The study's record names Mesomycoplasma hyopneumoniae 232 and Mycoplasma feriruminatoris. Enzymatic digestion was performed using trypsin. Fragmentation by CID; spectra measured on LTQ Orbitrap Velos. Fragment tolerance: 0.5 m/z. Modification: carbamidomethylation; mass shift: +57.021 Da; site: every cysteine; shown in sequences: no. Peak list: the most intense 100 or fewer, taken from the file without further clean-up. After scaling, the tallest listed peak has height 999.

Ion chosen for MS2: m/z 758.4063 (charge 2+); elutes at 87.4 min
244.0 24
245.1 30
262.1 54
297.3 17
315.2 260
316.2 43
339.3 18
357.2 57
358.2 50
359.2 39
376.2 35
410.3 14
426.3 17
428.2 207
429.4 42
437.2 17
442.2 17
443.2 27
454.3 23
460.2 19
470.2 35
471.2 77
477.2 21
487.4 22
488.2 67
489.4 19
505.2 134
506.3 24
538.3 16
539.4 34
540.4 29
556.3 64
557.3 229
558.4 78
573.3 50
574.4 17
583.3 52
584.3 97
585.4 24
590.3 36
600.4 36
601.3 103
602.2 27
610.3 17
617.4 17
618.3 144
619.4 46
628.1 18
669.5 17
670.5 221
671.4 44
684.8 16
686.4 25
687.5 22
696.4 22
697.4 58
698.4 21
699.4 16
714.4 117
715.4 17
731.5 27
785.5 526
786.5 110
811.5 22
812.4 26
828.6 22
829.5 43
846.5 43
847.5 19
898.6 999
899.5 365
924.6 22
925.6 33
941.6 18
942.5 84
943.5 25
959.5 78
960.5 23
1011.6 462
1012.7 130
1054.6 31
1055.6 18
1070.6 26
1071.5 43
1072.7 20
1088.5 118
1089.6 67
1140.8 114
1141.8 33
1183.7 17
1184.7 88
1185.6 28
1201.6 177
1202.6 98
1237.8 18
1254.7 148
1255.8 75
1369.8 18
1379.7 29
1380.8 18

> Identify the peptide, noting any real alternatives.
FNNEILDIELPAK
P(correct): 99%

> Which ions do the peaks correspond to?
mz,ion
244.0,b2-H2O
245.1,b2-NH3
262.1,b2
315.2,y3
376.2,b3
428.2,y4
429.4,y4 iso1
477.2,a4
487.4,b4-H2O
488.2,b4-NH3
505.2,b4
539.4,y5-H2O
557.3,y5
558.4,y5 iso1
590.3,a5
600.4,b5-H2O
601.3,b5-NH3
602.2,b5-NH3 iso1
618.3,b5
619.4,b5 iso1
670.5,y6
671.4,y6 iso1
714.4,b6-NH3
715.4,b6-NH3 iso1
731.5,b6
785.5,y7
786.5,y7 iso1
829.5,b7-NH3
846.5,b7
847.5,b7 iso1
898.6,y8
899.5,y8 iso1
942.5,b8-NH3
943.5,b8-NH3 iso1
959.5,b8
960.5,b8 iso1
1011.6,y9
1012.7,y9 iso1
1071.5,b9-NH3
1072.7,b9-NH3 iso1
1088.5,b9
1089.6,b9 iso1
1140.8,y10
1141.8,y10 iso1
1184.7,b10-NH3
1185.6,b10-NH3 iso1
1201.6,b10
1202.6,b10 iso1
1254.7,y11
1255.8,y11 iso1

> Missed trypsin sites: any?
None were missed.

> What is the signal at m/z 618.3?
m/z 618.3 is labelled b5, which refers to the first 5 residues (FNNEI), charge 1+.

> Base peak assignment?
The peak at m/z 898.6 belongs to y8, i.e. the last 8 residues (LDIELPAK), charge 1+.

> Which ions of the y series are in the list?
y3, y4, y5, y6, y7, y8, y9, y10 and y11.